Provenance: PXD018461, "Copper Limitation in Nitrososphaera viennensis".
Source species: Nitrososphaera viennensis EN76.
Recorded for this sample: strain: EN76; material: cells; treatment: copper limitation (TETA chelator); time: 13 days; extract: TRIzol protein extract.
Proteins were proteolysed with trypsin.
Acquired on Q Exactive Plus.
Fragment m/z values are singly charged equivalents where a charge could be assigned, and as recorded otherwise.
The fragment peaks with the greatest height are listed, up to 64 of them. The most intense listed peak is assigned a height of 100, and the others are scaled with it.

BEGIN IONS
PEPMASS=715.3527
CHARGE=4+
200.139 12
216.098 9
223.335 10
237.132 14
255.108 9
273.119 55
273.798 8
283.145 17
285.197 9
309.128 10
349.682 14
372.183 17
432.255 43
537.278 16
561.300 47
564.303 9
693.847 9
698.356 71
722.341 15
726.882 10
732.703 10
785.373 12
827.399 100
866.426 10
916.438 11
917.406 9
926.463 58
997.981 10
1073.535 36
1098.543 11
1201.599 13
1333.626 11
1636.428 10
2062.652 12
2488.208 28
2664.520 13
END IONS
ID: GSQVYQHVKELEQMQFVEHESLGR - good, 90%
Modifications: none
Chemical formula: C124H192N36O40S
Calculated mass: 2857.3817 Da
Error: -0.0 ppm
Cleavages seen: 11 of 23
Labelled peaks: 827.40 = y7 | 698.36 = y6 | 926.46 = y8 | 273.12 = b3 | 561.30 = y5 | 432.26 = y4 | 1073.54 = y9 | 372.18 = b4 | 537.28 = y9++ | 722.34 = y12-NH3++ | 349.68 = y6++ | 237.13 = internal-HV | 1201.60 = y10 | 916.44 = y15++ | 1098.54 = y18++ | 1333.63 = b23-H2O++ | 732.70 = y18+++ | 255.11 = b3-H2O | 216.10 = internal-SQ